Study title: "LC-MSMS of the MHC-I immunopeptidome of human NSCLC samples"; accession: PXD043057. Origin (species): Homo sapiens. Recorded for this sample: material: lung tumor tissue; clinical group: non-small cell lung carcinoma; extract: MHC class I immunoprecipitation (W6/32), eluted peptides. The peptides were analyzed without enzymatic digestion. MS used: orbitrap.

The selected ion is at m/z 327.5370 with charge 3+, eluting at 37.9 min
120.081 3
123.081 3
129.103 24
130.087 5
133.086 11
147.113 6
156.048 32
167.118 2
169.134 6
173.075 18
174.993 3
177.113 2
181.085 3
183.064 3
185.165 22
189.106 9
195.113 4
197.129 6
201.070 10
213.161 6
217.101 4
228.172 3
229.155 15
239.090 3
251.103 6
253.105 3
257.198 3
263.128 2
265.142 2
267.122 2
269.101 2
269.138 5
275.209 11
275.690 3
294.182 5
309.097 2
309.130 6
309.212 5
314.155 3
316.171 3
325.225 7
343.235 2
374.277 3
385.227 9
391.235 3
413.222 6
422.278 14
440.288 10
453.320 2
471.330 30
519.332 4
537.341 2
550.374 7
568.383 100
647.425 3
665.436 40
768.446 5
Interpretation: VLCPPPVKK
Confidence in the match: firm
Modifications: none
Formula: C46H81N11O10S
Monoisotopic mass: 979.5889 Da
Intensity explained: 73%
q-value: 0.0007
Precursor neutral mass: 979.589 Da
Assignments: [(568.383, "y5"), (665.436, "y6"), (471.330, "y4"), (129.103, "y1-H2O"), (185.165, "a2"), (173.075, "internal-CP-CO"), (422.278, "internal-PPVK"), (275.209, "y2"), (201.070, "internal-CP"), (385.227, "a4"), (189.106, "internal-LC-CO"), (325.225, "internal-PVK"), (147.113, "y1"), (197.129, "internal-PV"), (169.134, "internal-PV-CO"), (413.222, "b4"), (213.161, "b2"), (294.182, "internal-PPV"), (768.446, "y7"), (130.087, "y1-NH3"), (217.101, "internal-LC"), (195.113, "internal-PP"), (519.332, "internal-PPPVK"), (374.277, "y3"), (257.198, "y2-H2O"), (314.155, "internal-LCP"), (228.172, "internal-VK"), (316.171, "b3"), (391.235, "internal-PPPV"), (167.118, "internal-PP-CO"), (453.320, "y4-H2O")]